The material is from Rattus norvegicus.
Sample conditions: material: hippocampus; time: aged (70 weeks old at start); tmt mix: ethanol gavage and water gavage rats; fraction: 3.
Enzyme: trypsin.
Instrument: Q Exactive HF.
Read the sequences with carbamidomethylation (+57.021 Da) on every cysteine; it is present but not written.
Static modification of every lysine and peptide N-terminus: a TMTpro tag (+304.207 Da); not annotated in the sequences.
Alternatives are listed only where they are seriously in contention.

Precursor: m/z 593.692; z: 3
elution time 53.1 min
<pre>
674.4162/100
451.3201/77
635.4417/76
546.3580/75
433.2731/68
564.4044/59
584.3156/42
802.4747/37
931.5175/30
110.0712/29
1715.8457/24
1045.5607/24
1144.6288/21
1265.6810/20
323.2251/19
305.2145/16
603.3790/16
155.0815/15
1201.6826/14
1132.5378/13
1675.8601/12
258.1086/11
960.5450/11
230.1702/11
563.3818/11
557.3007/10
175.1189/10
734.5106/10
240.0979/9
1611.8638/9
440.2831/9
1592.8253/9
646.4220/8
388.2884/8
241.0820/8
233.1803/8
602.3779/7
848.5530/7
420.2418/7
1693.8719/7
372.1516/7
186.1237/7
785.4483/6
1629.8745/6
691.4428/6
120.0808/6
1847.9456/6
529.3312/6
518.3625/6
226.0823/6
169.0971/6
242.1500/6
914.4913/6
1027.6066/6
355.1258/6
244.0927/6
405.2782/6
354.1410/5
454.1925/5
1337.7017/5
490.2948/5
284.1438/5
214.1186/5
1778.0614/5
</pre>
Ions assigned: y1 +K (451.32), y2 +L (564.40), y3 +A (635.44), y4 +V (734.51), y5 +N (848.55), b1 +Q (433.27), b2 +L (546.36), b3 +Q (674.42), b4 +Q (802.47), b5 +E (931.52), b6 +N (1045.56), b7 +V (1144.63), b2-17 (529.33), b4-17 (785.45), b5-17 (914.49), a1 (405.28), a2 (518.36), a3 (646.42), internal NV-28 (186.12), internal NV (214.12), internal EN-18 (226.08), internal QE-18 (240.10), internal LQ (242.15), internal EN (244.09), internal QE (258.11), internal QEN-18 (354.14), internal QEN (372.15), tag ion (305.21)
Match: QLQQENVALK, probability 99%
Monoisotopic mass: 1778.0547 Da; Explained intensity: 64%; Backbone bonds with an ion: 9 of 9; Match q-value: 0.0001; Observed mass: 1778.054 Da; Order taken from the database: none